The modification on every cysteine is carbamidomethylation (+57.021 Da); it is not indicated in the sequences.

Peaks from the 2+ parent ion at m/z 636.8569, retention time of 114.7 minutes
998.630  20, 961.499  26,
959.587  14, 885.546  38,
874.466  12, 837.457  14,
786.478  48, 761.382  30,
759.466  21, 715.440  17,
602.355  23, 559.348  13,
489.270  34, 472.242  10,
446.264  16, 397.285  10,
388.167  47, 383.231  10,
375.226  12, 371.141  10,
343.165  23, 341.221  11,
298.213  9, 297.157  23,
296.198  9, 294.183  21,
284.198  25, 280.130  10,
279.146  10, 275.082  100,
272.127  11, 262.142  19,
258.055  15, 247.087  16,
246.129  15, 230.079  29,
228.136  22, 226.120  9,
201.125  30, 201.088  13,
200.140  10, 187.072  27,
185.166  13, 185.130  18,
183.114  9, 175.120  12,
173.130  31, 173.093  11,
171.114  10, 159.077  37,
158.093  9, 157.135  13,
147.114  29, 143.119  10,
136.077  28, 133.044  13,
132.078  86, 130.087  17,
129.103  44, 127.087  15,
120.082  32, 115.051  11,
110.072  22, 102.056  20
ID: NCLVALINLDK
Estimated probability: 99%
Mods: only the fixed ones
Chemical formula: C55H97N15O17S
Calculated mass: 1271.6908 Da
Precursor mass error: +6.7 ppm
Explained intensity: 43%
Bond coverage: 9 of 10
From protein: Signal recognition particle subunit SRP72 (CAALFM_C602470WA, A0A1D8PPX2)
Protein positions: 48-58
Species: Candida albicans
Measured neutral mass: 1271.699 Da
Order not fixed by the main ion series: N1-C2
Marked peaks: b2+ (275.082); y7+ (786.478); b3+ (388.167); y1-H2O+ (129.103); y8+ (885.546); y4+ (489.270); y1+ (147.114); int. LVA (284.198); int. NLD (343.165); y5+ (602.355); y9+ (998.630); y2+ (262.142); y6+ (715.440); y1-NH3+ (130.087); a2+ (247.087); b2-NH3+ (258.055); imm(C(cam)) (133.044); y3+ (375.226); int. LIN (341.221); int. LVAL (397.285); y4-NH3+ (472.242); b3-NH3+ (371.141); int. ALI (298.213)

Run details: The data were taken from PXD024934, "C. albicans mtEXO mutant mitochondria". The origin of the sample is Candida albicans. The sample: material: isolated mitochondria; extract: FASP trypsin digest. Proteins were digested with trypsin. Run on LTQ Orbitrap Elite, fragmented with HCD.